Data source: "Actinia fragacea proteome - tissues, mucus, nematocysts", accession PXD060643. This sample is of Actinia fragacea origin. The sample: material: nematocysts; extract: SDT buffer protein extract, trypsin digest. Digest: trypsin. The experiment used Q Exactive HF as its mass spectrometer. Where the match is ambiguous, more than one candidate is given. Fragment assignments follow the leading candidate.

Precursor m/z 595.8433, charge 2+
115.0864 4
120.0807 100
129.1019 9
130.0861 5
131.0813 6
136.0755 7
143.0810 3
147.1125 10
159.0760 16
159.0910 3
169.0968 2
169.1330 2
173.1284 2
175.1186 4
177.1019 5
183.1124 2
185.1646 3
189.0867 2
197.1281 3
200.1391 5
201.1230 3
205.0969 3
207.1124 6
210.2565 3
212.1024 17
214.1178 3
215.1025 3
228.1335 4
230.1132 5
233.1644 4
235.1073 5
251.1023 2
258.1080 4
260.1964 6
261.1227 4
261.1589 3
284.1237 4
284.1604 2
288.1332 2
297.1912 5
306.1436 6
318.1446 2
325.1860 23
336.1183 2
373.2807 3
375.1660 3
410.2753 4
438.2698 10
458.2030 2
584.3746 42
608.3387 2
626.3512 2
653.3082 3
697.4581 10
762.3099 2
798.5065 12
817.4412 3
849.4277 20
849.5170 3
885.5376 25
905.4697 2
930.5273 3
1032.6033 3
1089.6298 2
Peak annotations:
y1 147.1125
y2 260.1964
y3 373.2807
y5 584.3746
y6 697.4581
y7 798.5065
y8 885.5376
y9 1032.6033
y10 1089.6298
b2 159.0760
b3 306.1436
y1-H2O 129.1019
y1-NH3 130.0861
b3-H2O 288.1332
b4-H2O 375.1660
a2 131.0813
internal GF-CO 177.1019
internal ST 189.0867
internal NI-CO 200.1391
internal GF 205.0969
internal FS-CO 207.1124
internal PN 212.1024
internal NI 228.1335
internal FS 235.1073
internal LPN 325.1860
internal LPNI 438.2698
imm F 120.0807
Proposed sequence: TGFSTLPNIIK
Reliability: 99%
Precursor mass error: +1.2 ppm | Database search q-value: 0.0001 | Residues the ladder does not order: P7-N8